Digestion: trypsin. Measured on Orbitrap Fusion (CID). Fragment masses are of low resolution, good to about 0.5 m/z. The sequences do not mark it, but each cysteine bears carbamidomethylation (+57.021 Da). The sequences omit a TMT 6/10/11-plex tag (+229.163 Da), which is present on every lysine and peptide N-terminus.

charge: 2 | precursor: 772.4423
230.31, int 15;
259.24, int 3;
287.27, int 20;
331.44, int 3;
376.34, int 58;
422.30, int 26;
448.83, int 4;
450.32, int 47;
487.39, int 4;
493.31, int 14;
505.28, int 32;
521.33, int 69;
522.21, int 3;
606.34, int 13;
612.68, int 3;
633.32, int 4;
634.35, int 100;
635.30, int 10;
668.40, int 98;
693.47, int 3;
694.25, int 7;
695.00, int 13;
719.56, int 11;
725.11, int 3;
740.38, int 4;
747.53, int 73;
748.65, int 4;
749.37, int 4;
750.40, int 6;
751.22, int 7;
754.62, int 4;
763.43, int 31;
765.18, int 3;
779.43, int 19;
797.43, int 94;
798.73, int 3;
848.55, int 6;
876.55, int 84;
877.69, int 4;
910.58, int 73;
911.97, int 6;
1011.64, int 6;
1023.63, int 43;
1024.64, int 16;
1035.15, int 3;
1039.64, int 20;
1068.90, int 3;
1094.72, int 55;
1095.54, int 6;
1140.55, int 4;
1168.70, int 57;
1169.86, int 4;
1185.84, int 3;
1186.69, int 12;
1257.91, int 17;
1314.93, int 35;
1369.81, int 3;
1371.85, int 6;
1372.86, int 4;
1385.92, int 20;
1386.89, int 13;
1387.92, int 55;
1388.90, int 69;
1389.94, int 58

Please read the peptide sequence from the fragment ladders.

The precursor has m/z 772.4423 and charge 2+, which gives a neutral mass of 1542.870 Da.

y series read C-terminus first; origin at water plus a proton (19.018):
y1 376.34: +357.32 = K(+229.16)
y2 505.28: +128.94 = E
y3 668.40: +163.12 = Y
y4 797.43: +129.03 = E
y5 910.58: +113.15 = L/I
y6 1023.63: +113.05 = L/I
y7 1094.72: +71.09 = A
y8 1257.91: +163.19 = Y
Final y -> MH+: 285.97 = G with the terminal +229.16

We read the b series from the N-terminus, starting from a proton (1.007):
b1 287.27: +286.26 = G with the terminal +229.16
b2 450.32: +163.05 = Y
b3 521.33: +71.01 = A
b4 634.35: +113.02 = L/I
b5 747.53: +113.18 = L/I
b6 876.55: +129.02 = E
b7 1039.64: +163.09 = Y
b8 1168.70: +129.06 = E
The last b ion falls 357.17 short of MH+ minus water, which corresponds to K(+229.16)

The peptide matched here is GYALIEYEK; its mass is calculated as 1542.870 Da. The mass differences alone cannot distinguish L from I.

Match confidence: confident, 99%
Assignments: 376.34 -> y1, 505.28 -> y2, 668.40 -> y3, 797.43 -> y4, 910.58 -> y5, 1023.63 -> y6, 1094.72 -> y7, 1257.91 -> y8, 287.27 -> b1, 450.32 -> b2, 521.33 -> b3, 634.35 -> b4, 747.53 -> b5, 876.55 -> b6, 1039.64 -> b7, 1168.70 -> b8, 487.39 -> y2-H2O, 779.43 -> y4-H2O, 259.24 -> a1, 422.30 -> a2, 493.31 -> a3, 719.56 -> a5, 848.55 -> a6, 1011.64 -> a7, 763.43 -> precursor-H2O++, 522.21 -> b3 13C, 635.30 -> b4 13C, 748.65 -> b5 13C, 877.69 -> b6 13C, 1024.64 -> y6 13C, 1095.54 -> y7 13C, 1169.86 -> b8 13C